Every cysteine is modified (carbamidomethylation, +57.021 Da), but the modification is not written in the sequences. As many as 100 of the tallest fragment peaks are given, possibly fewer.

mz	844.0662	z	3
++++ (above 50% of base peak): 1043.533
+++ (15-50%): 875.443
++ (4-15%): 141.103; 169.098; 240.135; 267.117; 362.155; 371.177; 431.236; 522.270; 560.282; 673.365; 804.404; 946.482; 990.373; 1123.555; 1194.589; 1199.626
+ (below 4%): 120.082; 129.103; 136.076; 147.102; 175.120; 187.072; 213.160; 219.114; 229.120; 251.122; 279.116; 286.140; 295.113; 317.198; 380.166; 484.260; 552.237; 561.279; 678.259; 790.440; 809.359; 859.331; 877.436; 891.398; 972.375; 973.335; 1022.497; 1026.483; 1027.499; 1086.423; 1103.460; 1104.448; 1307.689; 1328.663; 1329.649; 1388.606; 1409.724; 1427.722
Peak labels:
175.12: y1 +R
317.20: y3 +AA
431.24: y4 +N
560.28: y5 +E
673.37: y6 +I
804.40: y7 +M
875.44: y8 +A
946.48: y9 +A
1043.53: y10 +P
522.27: y10^2+
1199.63: y12 +GV
1328.66: y13 +E
1427.72: y14 +V
295.11: b2 +YM
859.33: b7
990.37: b8 +M
1103.46: b9 +L
1388.61: b12 +VEG
1409.72: y14-18
973.34: b8-17
1086.42: b9-17
267.12: a2
141.10: internal PA-28
169.10: internal PA
187.07: internal EG
213.16: internal LV
229.12: internal VE
240.14: internal PAA
286.14: internal VEG
371.18: internal PAAM
484.26: internal PAAMI
136.08: imm(Y)
Top hit: YMSEAYNMLVEGVPAAMIENAAR
Confidence: near certain, 99%
Molecular formula: C109H172N28O35S3
Calculated mass: 2529.1702 Da
Backbone bonds with an ion: 16 of 22
Source protein: enoyl-CoA hydratase (fadB, Q578S1)
Organism: Brucella abortus

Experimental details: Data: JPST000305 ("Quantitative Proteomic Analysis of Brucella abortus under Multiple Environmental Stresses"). The biological source of the sample is Brucella abortus. Sample details: strain: 104-M; material: cells. enzyme=trypsin. Data were collected on Q Exactive.